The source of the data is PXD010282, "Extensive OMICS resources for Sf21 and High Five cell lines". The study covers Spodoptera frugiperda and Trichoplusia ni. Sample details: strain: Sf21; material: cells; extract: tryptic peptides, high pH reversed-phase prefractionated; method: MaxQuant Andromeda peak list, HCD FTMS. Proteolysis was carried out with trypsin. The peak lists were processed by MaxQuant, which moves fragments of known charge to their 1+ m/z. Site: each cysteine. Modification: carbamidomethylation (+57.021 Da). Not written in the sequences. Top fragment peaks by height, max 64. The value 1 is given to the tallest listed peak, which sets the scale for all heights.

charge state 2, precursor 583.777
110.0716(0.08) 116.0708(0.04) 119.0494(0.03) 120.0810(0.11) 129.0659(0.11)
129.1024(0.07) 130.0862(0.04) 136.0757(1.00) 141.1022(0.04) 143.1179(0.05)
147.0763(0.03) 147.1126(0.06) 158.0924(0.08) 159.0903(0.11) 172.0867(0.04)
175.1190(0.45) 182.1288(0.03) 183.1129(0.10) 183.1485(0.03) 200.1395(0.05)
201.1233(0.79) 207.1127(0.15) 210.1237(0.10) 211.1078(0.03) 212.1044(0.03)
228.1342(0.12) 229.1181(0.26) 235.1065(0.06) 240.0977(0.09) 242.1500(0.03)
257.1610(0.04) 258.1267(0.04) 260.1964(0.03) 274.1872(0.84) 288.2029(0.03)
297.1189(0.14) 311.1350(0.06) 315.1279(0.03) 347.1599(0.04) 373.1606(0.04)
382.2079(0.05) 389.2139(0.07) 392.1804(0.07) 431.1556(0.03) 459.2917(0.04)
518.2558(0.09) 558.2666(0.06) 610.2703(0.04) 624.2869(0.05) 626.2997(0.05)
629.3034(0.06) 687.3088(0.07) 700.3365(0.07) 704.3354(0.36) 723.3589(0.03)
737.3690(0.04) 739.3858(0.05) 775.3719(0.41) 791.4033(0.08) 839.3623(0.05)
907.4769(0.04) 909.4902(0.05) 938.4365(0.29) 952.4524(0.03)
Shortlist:
1. DLYAWEDVR (near certain)
Modifications: none
Theoretical neutral mass: 1165.5404 Da
Bond coverage: 7 of 8
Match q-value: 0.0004
Species: Spodoptera frugiperda
Observed mass: 1165.539 Da
Peak identities: 175.1190 is y1 | 274.1872 is y2 | 389.2139 is y3 | 518.2558 is y4 | 704.3354 is y5 | 775.3719 is y6 | 938.4365 is y7 | 229.1181 is b2 | 392.1804 is b3 | 158.0924 is y1-NH3 | 257.1610 is y2-NH3 | 687.3088 is y5-NH3 | 211.1078 is b2-H2O | 201.1233 is a2 | 207.1127 is int(YA-CO) | 235.1065 is int(YA) | 431.1556 is int(WED) | 136.0757 is imm Y | 159.0903 is imm W